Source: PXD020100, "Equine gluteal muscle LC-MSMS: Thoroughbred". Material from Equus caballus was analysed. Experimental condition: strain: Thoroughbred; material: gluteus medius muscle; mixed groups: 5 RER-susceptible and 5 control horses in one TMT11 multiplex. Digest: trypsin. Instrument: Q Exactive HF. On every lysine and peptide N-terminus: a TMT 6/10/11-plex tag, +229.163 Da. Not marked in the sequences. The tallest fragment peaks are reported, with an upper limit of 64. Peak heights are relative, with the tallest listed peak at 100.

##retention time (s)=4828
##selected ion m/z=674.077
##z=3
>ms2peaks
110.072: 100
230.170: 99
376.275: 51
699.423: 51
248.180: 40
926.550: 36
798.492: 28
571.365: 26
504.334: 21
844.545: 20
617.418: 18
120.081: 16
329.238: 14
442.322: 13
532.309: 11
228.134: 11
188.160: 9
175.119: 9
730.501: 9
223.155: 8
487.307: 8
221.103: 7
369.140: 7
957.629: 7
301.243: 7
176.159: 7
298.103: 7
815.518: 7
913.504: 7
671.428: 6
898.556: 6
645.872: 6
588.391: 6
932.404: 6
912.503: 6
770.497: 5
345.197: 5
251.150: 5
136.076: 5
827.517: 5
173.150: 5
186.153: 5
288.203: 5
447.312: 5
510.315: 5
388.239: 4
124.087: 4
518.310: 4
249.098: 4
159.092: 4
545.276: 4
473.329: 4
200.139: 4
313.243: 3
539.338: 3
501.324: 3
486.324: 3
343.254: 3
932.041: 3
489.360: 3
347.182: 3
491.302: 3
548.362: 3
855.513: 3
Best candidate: VIEQVQHINLLQK
P(correct): 0.99
Chemical formula: C86[13C]8H160N22[15N]2O24; Protein: Fibrinogen alpha chain (FGA, A0A3Q2HTG2); Location: 142-154; Species: Equus caballus; Order not shown by the fragments: none
Fragment ions: 376.275 (y1), 504.334 (y2), 617.418 (y3), 730.501 (y4), 844.545 (y5), 957.629 (y6), 329.238 (b1), 442.322 (b2), 571.365 (b3), 699.423 (b4), 798.492 (b5), 926.550 (b6), 532.309 (b7^2), 645.872 (b9^2), 486.324 (y2-H2O), 487.307 (y2-NH3), 827.517 (y5-NH3), 539.338 (y7-NH3^2), 301.243 (a1), 671.428 (a4), 770.497 (a5), 898.556 (a6), 200.139 (int. QV-CO), 223.155 (int. HI-CO), 228.134 (int. QV), 251.150 (int. HI), 110.072 (imm. H), 230.170 (cleaved tag)